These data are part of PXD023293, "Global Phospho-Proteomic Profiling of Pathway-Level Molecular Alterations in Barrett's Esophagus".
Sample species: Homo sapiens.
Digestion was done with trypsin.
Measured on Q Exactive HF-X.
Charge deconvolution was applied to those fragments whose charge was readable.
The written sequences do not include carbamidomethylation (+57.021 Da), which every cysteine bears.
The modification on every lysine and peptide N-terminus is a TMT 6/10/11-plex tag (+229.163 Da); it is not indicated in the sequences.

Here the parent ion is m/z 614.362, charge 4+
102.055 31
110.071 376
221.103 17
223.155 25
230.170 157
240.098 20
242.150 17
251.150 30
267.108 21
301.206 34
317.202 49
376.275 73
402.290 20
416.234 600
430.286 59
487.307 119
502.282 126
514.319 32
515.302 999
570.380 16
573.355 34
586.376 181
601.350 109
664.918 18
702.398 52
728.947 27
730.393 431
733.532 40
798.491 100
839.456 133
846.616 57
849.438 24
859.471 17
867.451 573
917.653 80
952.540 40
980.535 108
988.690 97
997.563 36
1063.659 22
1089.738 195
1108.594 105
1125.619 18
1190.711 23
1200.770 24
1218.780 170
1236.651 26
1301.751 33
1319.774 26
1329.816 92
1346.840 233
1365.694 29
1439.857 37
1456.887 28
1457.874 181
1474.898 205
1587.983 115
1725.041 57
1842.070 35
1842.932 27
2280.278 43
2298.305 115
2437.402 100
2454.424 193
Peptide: SGQVEHLQQETAALKK - 99%
Molecular formula: C99[13C]12H187N26[15N]3O32; Intensity explained: 62%; Backbone bonds with an ion: 14 of 15; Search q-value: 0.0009; Protein: Golgin subfamily A member 3 (GOLGA3, Q08378); Position in protein: 821-836; Neutral mass: 2453.419 Da; Order taken from the database: G2-Q3
Ion assignments: 376.28 (y1); 733.53 (y2); 846.62 (y3); 917.65 (y4); 988.69 (y5); 1089.74 (y6); 1218.78 (y7); 1346.84 (y8); 1474.90 (y9); 1587.98 (y10); 1725.04 (y11); 317.20 (b1); 502.28 (b3); 601.35 (b4); 730.39 (b5); 867.45 (b6); 980.54 (b7); 1108.59 (b8); 1236.65 (b9); 1365.69 (b10); 1200.77 (y7-H2O); 1329.82 (y8-NH3); 664.92 (y8-H2O^2); 1456.89 (y9-H2O); 1457.87 (y9-NH3); 728.95 (y9-H2O^2); 849.44 (b6-H2O); 573.36 (a4); 702.40 (a5); 839.46 (a6); 952.54 (a7); 2454.42 (prec); 223.16 (internal HL-CO); 242.15 (internal LQ); 251.15 (internal HL); 267.11 (internal EH); 102.06 (immonium E); 110.07 (immonium H); 230.17 (intact tag)